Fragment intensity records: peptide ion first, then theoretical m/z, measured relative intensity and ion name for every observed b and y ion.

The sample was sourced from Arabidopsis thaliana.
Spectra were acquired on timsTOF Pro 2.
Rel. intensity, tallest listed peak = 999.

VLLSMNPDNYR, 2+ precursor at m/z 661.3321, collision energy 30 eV
544.316	462 b5
658.359	768 b6
664.305	685 y5
778.348	462 y6
909.388	818 y7
996.420	999 y8
1109.504	421 y9

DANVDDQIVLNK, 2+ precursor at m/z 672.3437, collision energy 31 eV
187.071	999 b2
261.156	355 y2
301.114	367 b3
400.183	359 b4
473.308	326 y4
630.237	147 b6
714.451	322 y6
758.295	269 b7
829.478	86 y7
871.379	347 b8
944.505	481 y8
1043.573	330 y9

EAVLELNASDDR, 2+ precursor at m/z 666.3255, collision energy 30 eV
290.146	382 y2
300.155	726 b3
405.173	435 y3
413.239	277 b4
492.205	569 y4
563.242	239 y5
655.366	263 b6
677.285	999 y6
769.409	277 b7
790.369	459 y7
840.446	621 b8
919.412	344 y8
1032.496	722 y9
1131.564	320 y10

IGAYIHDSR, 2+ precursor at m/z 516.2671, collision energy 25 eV
377.178	614 y3
405.213	824 b4
514.237	999 y4
627.321	632 y5
770.383	500 b7
790.384	385 y6
861.421	295 y7
918.443	493 y8

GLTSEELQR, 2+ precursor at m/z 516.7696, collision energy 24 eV
272.160	999 b3
416.262	703 y3
545.304	674 y4
674.347	703 y5
761.379	525 y6
862.427	525 y7

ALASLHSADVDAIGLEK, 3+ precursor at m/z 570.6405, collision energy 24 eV
343.198	783 b4
433.722	729 b9^2
446.261	749 y4
559.345	574 y5
627.820	952 y12^2
727.878	702 y14^2
745.409	587 y7
763.396	999 y15^2
866.437	506 b9
1080.532	250 b11
1117.573	506 y11

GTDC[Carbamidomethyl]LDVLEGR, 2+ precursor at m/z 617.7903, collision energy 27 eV
434.134	337 b4
474.267	999 y4
547.218	57 b5
573.336	325 y5
688.362	514 y6
801.446	354 y7
874.398	531 b8
961.477	582 y8
1003.440	268 b9

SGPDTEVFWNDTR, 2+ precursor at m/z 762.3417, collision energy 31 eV
458.188	138 b5
505.237	905 y4
587.231	735 b6
686.299	867 b7
691.316	597 y5
833.368	57 b8
838.384	628 y6
937.453	591 y7
1019.447	320 b9
1066.495	999 y8
1248.517	540 b11

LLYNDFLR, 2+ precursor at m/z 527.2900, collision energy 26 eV
435.271	999 y3
550.298	679 y4
664.341	572 y5
827.405	877 y6
940.489	496 y7

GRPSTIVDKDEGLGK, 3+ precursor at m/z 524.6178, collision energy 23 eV
480.753	270 y9^2
499.262	309 b5
503.282	159 y5
535.285	603 b10^2
537.295	430 y10^2
612.346	999 b6
618.309	372 y6
679.862	555 y13^2
711.415	502 b7
826.442	43 b8
861.431	328 y8

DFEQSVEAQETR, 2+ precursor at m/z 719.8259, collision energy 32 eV
263.103	999 b2
392.145	185 b3
520.204	422 b4
533.268	463 y4
604.305	484 y5
607.236	566 b5
733.348	880 y6
832.416	340 y7
835.347	417 b7
919.448	360 y8
1047.506	422 y9
1163.485	386 b10

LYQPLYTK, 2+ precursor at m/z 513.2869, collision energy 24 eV
277.155	58 b2
405.213	593 b3
524.308	529 y4
615.350	261 b5
621.361	999 y5
749.419	575 y6
778.413	470 b6
912.483	534 y7